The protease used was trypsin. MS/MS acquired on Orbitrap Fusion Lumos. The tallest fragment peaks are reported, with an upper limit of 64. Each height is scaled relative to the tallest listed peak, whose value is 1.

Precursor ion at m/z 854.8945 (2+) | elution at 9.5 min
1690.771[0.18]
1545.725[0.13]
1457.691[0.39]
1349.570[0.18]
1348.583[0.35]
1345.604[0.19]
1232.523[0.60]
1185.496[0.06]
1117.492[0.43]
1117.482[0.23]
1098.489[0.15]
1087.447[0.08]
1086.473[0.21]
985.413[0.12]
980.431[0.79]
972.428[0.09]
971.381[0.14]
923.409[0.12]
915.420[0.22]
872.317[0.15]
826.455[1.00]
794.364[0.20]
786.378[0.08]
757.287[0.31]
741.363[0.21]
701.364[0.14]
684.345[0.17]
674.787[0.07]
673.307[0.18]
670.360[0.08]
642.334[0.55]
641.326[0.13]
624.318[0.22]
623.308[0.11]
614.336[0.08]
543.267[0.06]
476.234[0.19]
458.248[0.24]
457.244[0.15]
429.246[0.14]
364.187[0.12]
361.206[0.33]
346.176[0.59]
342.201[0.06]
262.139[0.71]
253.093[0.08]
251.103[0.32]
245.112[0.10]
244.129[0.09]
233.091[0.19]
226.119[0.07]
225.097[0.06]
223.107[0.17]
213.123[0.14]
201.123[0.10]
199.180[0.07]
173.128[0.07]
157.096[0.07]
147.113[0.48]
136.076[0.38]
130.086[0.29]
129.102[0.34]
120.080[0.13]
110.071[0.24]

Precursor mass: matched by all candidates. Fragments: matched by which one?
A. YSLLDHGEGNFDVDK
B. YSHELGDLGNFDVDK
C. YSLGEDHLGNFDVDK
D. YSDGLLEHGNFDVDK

Choice A, YSLLDHGEGNFDVDK. The number of matched b and y ions is 21 for A, 13 for B, 16 for C and 13 for D.

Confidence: very high
Fragment ions:
imm(H)	110.071
imm(F)	120.080
y1-H2O	129.102
y1-NH3	130.086
imm(Y)	136.076
y1	147.113
internal SL-CO	173.128
internal SL	201.123
a2	223.107
internal DH-CO	225.097
b2-H2O	233.091
y2-H2O	244.129
y2-NH3	245.112
b2	251.103
internal DH	253.093
y2	262.139
internal LLD	342.201
b3-H2O	346.176
y3	361.206
b3	364.187
y4	476.234
y5	623.308
y12²⁺	673.307
b12²⁺	674.787
b7	786.378
y7	794.364
b8	915.420
y8	923.409
b9	972.428
y9	980.431
b10	1086.473
y10	1117.492
y11	1232.523
y12	1345.604
b12	1348.583
y14	1545.725